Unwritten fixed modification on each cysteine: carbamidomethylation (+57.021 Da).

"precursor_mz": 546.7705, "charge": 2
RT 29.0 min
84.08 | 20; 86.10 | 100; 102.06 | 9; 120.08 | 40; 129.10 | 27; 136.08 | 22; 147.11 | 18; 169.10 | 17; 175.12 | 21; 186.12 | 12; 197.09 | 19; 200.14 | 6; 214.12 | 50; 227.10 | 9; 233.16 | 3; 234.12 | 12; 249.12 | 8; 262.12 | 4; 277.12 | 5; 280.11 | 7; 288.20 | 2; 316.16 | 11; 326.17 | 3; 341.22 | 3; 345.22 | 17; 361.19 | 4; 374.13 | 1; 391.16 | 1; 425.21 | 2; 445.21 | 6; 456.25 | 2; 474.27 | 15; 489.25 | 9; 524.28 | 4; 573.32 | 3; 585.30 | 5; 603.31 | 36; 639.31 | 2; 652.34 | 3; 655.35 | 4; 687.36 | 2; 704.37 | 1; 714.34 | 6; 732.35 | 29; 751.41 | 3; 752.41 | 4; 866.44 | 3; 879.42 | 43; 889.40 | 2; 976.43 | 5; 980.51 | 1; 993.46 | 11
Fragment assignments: y1 +R (175.12), y2 +L (288.20), y3 +G (345.22), y4 +E (474.27), y5 +E (603.31), y6 +E (732.35), y7 +F (879.42), y8 +N (993.46), b2 +VN (214.12), b3 +F (361.19), y4-H2O (456.25), y5-H2O (585.30), y6-H2O (714.34), y8-NH3 (976.43), b2-NH3 (197.09), a2 (186.12), int NF-CO (234.12), int FE-CO (249.12), int NF (262.12), int FE (277.12), int NFE (391.16), Imm-L/I (86.10), Imm-E (102.06), Imm-F (120.08)
Proposed sequence: VNFEEEGLR, 0.99
Modifications: none | Formula: C47H73N13O17 | Error: +1.6 ppm | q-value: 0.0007 | Residues the ladder does not order: none

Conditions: Taxonomy: Capra hircus. Genome-centric metaproteomics of rumen fluid from lactating cattle and goats fed a control diet or a diet supplemented with corn oil and wheat starch, to describe the metabolic niches of rumen protozoa (ciliates) relative to bacteria and their link to methane emission. This dataset holds goat rumen fluid metaproteomes. Sample details: material: rumen fluid. For digestion, trypsin was used. Run on Q Exactive HF.